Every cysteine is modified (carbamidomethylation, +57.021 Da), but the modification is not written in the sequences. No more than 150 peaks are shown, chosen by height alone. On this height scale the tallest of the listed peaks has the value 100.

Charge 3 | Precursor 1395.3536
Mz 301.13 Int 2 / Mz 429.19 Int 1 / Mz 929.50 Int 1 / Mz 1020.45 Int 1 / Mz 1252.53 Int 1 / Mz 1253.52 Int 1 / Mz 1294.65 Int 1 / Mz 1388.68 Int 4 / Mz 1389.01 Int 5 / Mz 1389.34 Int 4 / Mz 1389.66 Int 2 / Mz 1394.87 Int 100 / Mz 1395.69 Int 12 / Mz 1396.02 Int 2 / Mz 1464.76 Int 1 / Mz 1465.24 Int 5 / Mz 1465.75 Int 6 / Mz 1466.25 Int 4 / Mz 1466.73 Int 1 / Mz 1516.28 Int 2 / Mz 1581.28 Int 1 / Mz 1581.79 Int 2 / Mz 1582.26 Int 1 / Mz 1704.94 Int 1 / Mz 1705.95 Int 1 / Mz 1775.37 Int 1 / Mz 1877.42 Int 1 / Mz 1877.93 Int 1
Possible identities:
1. YHQGFSSNVMTTGGEVHLAMAFNPSHLEIVSPVVEGSVR (about even)
Peaks accounted for: 929.50 = y9+ | 1704.94 = y16+ | 1466.73 = y28++ | 301.13 = b2+ | 429.19 = b3+ | 1020.45 = b9+ | 1252.53 = b11+ | 1705.95 = y16+ isotope

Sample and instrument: The sample analysed here came from Pseudomonas putida KT2440. Recorded for this sample: strain: PaW85 (KT2440 isogenic); material: whole cells; genotype: truA deletion; medium: M9 glucose + casamino acids; time: mid-log phase. enzyme=trypsin. Acquisition instrument: LTQ Orbitrap XL.